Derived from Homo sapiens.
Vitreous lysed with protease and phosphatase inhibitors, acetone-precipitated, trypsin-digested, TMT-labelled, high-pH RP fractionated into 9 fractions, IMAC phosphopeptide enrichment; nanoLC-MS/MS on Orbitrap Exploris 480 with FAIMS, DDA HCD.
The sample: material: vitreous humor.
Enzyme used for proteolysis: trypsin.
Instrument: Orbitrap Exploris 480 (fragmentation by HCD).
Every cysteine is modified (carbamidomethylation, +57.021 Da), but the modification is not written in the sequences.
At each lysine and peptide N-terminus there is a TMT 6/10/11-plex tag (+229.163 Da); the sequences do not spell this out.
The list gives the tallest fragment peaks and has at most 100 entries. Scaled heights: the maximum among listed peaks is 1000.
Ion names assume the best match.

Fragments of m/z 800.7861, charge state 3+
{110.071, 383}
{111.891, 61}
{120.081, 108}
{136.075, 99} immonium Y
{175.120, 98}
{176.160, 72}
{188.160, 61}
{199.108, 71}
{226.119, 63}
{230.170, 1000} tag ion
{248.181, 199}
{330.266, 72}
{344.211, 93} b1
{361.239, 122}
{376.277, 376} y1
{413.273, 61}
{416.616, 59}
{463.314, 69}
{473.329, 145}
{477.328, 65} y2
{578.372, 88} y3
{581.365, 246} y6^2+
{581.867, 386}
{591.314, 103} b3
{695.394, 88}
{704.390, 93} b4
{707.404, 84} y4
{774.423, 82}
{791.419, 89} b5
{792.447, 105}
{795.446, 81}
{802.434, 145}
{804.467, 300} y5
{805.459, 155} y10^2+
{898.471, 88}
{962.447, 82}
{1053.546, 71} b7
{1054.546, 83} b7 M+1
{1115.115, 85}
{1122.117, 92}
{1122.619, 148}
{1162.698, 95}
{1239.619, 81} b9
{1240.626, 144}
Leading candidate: NW[+3.9949]GLSVYADKPETTK
Estimated confidence: probable
Molecular formula: C100[13C]12H177N22[15N]3O32; Calculated mass: 2399.3305 Da; Matched intensity: 48%; Bonds covered: 11 of 14; Source protein: Alpha-1-acid glycoprotein 1 (ORM1, P02763); Protein's organism: Homo sapiens; Order taken from the database: W2-G3, V6-Y7, A8-D9